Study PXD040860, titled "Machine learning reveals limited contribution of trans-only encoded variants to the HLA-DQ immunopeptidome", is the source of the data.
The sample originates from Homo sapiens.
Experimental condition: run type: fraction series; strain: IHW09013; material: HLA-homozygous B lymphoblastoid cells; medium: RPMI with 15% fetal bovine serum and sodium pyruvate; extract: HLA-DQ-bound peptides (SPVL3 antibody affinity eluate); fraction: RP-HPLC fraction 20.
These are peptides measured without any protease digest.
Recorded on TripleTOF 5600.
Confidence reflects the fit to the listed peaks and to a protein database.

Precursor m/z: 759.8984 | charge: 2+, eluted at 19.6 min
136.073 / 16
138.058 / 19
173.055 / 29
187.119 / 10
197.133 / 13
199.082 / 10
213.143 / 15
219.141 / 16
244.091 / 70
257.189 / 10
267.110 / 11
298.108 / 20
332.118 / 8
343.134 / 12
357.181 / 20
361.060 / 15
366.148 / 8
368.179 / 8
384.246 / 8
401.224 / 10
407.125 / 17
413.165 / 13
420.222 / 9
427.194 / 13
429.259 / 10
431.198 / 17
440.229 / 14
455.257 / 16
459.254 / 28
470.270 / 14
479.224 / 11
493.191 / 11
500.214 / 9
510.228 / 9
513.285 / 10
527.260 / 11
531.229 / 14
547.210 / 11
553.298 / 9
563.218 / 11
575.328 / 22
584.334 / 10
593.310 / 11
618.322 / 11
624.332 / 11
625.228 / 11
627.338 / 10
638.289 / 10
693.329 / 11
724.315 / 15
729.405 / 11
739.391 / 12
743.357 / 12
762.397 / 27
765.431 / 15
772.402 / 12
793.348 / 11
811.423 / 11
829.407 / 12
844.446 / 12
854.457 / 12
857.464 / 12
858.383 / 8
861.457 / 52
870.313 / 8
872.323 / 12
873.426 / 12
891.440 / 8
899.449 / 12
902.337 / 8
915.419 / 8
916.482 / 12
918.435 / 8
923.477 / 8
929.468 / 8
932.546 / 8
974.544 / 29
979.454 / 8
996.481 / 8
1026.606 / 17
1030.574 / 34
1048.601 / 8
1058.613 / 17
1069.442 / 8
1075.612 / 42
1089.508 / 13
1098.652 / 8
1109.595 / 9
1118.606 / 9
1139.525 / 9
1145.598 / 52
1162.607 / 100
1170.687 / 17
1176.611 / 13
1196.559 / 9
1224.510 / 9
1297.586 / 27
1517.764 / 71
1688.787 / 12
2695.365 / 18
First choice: DGAISTIVLRGSTDN (prob. 99%)
Formula: C62H107N19O25; Calculated monoisotopic mass: 1517.7686 Da; Intensity explained: 33%; Cleavages seen: 9 of 14; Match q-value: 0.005; Protein: T-complex protein 1 subunit theta (CCT8, P50990); Species: Homo sapiens; Precursor neutral mass: 1517.782 Da; Order taken from the database: D1-G2, L9-R10, G11-S12, T13-N15
Peaks accounted for: 493.191: y5, 762.397: y7 +LR, 861.457: y8 +V, 974.544: y9 +I, 1075.612: y10 +T, 1162.607: y11 +S, 173.055: b2 +DG, 244.091: b3 +A, 357.181: b4 +I, 1026.606: b10, 1170.687: b12 +GS, 332.118: y3-NH3, 844.446: y8-NH3, 1145.598: y11-NH3, 527.260: b6-H2O, 739.391: b8-H2O, 627.338: b13-H2O 2+